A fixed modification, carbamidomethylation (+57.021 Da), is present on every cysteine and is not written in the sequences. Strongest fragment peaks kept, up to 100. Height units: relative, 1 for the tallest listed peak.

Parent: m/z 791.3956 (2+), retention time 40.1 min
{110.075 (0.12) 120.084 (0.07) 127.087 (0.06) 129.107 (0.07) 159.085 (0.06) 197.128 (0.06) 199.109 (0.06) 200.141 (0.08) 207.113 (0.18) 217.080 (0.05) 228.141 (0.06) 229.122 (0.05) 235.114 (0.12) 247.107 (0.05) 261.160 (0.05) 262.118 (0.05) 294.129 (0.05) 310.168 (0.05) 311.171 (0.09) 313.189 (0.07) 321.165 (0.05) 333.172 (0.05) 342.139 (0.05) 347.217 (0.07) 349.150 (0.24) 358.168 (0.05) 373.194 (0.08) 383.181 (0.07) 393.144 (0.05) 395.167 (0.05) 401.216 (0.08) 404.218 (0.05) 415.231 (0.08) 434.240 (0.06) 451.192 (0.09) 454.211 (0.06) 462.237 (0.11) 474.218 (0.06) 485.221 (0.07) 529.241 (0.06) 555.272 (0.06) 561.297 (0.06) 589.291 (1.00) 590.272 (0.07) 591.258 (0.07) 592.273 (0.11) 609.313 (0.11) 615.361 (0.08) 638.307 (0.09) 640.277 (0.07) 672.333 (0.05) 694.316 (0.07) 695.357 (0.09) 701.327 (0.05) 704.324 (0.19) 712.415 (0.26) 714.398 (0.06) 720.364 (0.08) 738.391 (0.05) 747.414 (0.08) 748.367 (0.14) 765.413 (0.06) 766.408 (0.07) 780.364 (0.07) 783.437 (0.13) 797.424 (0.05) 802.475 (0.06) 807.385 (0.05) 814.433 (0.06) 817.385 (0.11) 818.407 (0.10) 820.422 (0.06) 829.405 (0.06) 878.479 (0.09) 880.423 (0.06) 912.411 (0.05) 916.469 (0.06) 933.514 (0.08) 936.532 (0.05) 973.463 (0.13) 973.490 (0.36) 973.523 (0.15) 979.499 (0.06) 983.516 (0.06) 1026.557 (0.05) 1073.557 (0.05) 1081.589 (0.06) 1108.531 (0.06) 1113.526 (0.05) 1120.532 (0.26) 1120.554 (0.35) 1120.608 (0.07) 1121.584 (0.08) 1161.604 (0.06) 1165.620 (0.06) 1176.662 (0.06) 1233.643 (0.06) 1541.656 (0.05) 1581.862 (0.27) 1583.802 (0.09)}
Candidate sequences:
* SFNLFGVIDPETSR, probability 0.90
Modified residues: none | Calculated mass: 1580.7835 Da | Matched intensity: 32% | Bonds covered: 6 of 13 | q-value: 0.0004 | Source protein: Cysteine and histidine-rich domain-containing protein 1 (TcWFU_001200, A0ABR4Q2H3) | Neutral mass: 1580.777 Da
Peak labels:
y(5) 589.291
y(9) 973.490
y(10) 1120.554
b(3) 349.150
y(6) 704.324
a(2) 207.113
b(7)-17 748.367
b(5) 609.313
b(5)-17 592.273
b(4) 462.237
b(8) 878.479
y(11) 1233.643
a(4) 434.240
y(8) 916.469

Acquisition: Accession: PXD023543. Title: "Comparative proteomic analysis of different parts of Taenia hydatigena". Species sampled: Taenia hydatigena. The study compares the proteomes of two parts of the larval cyst (Cysticercus tenuicollis) of the canine tapeworm Taenia hydatigena: the scolex (CS) and the cyst without the scolex (CWS). The cysts were collected from the mesentery of slaughtered sheep and profiled by label-free LC-MS/MS, with selected proteins validated by Western blotting. enzyme=trypsin. Instrument for these spectra: TripleTOF 5600.